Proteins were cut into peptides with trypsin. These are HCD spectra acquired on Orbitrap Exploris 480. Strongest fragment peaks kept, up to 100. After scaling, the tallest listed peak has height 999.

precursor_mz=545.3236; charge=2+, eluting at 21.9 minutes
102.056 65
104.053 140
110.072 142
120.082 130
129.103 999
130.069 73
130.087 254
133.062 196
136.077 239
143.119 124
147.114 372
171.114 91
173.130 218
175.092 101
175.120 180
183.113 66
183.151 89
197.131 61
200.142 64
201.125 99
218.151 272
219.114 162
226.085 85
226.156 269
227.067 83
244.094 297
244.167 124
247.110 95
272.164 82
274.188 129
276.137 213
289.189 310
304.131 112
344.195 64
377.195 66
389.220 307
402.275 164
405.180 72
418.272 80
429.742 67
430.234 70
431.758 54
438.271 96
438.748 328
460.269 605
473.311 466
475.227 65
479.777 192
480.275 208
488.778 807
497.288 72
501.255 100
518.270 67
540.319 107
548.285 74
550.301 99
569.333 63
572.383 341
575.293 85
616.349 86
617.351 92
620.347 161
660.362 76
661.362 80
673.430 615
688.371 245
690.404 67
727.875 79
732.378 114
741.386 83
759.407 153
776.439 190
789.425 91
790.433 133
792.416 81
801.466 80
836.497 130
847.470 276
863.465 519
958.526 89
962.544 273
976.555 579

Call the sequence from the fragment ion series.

The 2+ precursor at m/z 545.3236 corresponds to a neutral mass of 1088.633 Da.

Take water plus a proton (19.018) as the start and read the y series from the C-terminus:
y1 147.114: +128.096 = K
y2 218.151: +71.037 = A
y3 289.189: +71.038 = A
y4 402.275: +113.086 = L/I
y5 473.311: +71.036 = A
y6 572.383: +99.072 = V
y7 673.430: +101.047 = T
y8 836.497: +163.067 = Y
y ion 976.555: +140.058 = a gap that this step does not resolve
From the end of the y ladder to the whole peptide (MH+): 113.08 = L/I

Beginning at a proton (1.007), read the b ions from the N-terminus:
b2 171.114: +170.107 = a gap that may be A + V, or G + L/I (this step gives no order)
b ion 518.270: +347.156 = a gap that this step does not resolve
b ion 688.371: +170.101 = a gap that may be A + V, or G + L/I (this step gives no order)
b ion 801.466: +113.095 = L/I
The last b ion falls 270.16 short of MH+ minus water, which corresponds to a gap that may be N + R (this step gives no order)

Across the two ladders, b 171.114 to the complement of y 976.555: 57.02 = G
Across the two ladders, b 171.114 to the complement of y 836.497: 83.04 = T(-18.01)

So the match is IGT[-18.0106]YTVALAAK, and its mass works out to 1088.623 Da. The steps do not tell L from I, so the letters chosen there are not shown by the ladders.

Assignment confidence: fairly confident
Fragment assignments: 147.114 y1; 218.151 y2; 289.189 y3; 402.275 y4; 473.311 y5; 572.383 y6; 673.430 y7; 836.497 y8; 460.269 y9^2+; 976.555 y10; 488.778 y10^2+; 171.114 b2; 518.270 b5; 688.371 b7; 801.466 b8; 129.103 y1-H2O; 130.087 y1-NH3; 200.142 y2-H2O; 201.125 y2-NH3; 272.164 y3-NH3; 479.777 y10-H2O^2+; 480.275 y10-NH3^2+; 143.119 a2; 226.156 a3; 219.114 internal-T[-18.0106]Y-CO; 247.110 internal-T[-18.0106]Y; 304.131 internal-GT[-18.0106]Y; 405.180 internal-GT[-18.0106]YT; 136.077 imm(Y)